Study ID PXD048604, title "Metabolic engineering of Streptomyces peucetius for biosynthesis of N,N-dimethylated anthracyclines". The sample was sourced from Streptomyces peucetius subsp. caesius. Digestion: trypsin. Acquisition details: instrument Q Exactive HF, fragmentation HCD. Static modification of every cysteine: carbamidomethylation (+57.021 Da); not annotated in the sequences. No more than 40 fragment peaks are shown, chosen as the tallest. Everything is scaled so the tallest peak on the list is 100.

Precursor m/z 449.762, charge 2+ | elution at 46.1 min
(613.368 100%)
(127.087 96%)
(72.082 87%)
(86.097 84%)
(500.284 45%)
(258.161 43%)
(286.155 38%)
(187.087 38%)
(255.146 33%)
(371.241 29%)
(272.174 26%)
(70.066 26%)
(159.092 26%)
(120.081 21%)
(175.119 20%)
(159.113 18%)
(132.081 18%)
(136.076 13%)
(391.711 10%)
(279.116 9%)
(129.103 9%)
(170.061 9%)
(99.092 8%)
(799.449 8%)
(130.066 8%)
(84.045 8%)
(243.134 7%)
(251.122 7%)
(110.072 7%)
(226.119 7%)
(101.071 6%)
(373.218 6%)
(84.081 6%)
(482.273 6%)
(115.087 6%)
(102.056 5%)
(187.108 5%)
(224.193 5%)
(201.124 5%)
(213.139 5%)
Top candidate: VWLEVPR
Est. probability: 99%
Modifications: none
Molecular formula: C43H67N11O10
Calculated monoisotopic mass: 897.5072 Da
Share of listed intensity explained: 66%
Backbone bonds with an ion: 6 of 6
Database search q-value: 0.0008
Order taken from the database: none
Matched peaks: 175.119 [y(1)+], 272.174 [y(2)+], 371.241 [y(3)+], 500.284 [y(4)+], 613.368 [y(5)+], 799.449 [y(6)+], 286.155 [b(2)+], 255.146 [y(2)-NH3+], 482.273 [y(4)-H2O+], 391.711 [y(6)-NH3++], 258.161 [a(2)+], 243.134 [internal LE], 70.066 [P immonium], 72.082 [V immonium], 84.045 [E-H2O immonium], 86.097 [L/I immonium], 102.056 [E immonium], 159.092 [W immonium]